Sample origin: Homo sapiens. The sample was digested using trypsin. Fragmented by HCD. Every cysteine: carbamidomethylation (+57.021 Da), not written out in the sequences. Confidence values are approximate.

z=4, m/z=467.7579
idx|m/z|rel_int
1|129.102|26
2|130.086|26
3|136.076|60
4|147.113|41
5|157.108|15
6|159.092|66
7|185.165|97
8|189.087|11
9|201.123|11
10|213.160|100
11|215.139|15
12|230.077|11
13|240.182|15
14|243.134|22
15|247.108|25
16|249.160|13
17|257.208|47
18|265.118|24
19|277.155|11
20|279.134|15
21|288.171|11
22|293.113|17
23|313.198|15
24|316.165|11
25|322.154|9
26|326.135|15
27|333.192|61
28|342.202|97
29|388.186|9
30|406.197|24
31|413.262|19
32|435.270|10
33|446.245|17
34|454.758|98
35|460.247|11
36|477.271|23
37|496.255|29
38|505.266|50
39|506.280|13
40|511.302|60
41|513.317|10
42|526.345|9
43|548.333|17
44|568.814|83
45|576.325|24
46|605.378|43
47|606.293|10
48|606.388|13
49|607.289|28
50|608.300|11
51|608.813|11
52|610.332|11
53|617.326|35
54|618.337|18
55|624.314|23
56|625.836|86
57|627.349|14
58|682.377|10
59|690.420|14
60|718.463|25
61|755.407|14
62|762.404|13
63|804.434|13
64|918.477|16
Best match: VLEYLNDLKQYWKR - 99%
Precursor error: +1.8 ppm
Bonds covered: 7 of 13
Neutral mass: 1867.002 Da
Order not fixed by the main ion series: V1-L2, K9-R14
What each peak is: b2 = 213.160, y6^2 = 454.758, a2 = 185.165, b3 = 342.202, y9^2 = 625.836, y8^2 = 568.814, immonium W = 159.092, y7^2 = 511.302, immonium Y = 136.076, b4 = 505.266, y9-17^2 = 617.326, int LEY = 406.197, int EY-28 = 265.118, a4 = 477.271, int LE = 243.134, y6-17^2 = 446.245, int EY = 293.113, int LE-28 = 215.139, y1-18 = 157.108, int YL-28 = 249.160, int ND = 230.077, int YL = 277.155, y10^2 = 682.377, int LEY-18 = 388.186